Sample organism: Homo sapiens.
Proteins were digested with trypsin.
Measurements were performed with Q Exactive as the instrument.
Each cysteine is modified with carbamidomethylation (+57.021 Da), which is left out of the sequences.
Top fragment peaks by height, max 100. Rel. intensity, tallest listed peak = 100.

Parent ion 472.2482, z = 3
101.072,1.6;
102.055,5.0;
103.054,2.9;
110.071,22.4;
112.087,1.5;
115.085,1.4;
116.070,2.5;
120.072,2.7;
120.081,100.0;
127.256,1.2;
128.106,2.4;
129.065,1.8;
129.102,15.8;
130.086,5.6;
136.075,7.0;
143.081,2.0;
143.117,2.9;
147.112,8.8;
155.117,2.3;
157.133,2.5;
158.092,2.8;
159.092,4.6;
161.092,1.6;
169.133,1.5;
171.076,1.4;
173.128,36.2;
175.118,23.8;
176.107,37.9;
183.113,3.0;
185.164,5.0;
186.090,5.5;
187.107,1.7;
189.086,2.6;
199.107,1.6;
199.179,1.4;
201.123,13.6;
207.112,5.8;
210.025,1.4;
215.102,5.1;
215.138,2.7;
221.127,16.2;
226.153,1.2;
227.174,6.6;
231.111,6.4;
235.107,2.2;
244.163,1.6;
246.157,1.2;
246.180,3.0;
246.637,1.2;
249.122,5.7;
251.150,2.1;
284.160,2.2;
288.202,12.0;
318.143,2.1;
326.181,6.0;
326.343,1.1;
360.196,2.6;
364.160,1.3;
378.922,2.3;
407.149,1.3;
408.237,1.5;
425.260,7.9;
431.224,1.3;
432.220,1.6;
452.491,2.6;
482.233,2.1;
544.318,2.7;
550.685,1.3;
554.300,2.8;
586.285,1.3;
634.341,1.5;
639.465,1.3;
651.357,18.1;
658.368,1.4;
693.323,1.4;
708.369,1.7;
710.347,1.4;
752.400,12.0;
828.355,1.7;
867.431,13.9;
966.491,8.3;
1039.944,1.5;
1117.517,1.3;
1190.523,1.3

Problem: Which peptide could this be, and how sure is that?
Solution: FTSIVDTPEHLR 0.99

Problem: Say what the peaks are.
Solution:
ion	m/z
y1	175.118
y2	288.202
y3	425.260
y4	554.300
y5	651.357
y5 2+	326.181
y6	752.400
y7	867.431
y8	966.491
y11 2+	634.341
b2	249.122
y1-NH3	158.092
y3-NH3	408.237
b2-H2O	231.111
b3-H2O	318.143
b4-H2O	431.224
a2	221.127
int TS-CO	161.092
int TS-H2O	171.076
int SI-CO	173.128
int SI-H2O	183.113
int VD-CO	187.107
int TS	189.086
int TP	199.107
int SI	201.123
int VD	215.102
int HL	251.150
int PEH	364.160
imm(E)	102.055
imm(H)	110.071
imm(R-NH3)	112.087
imm(F)	120.081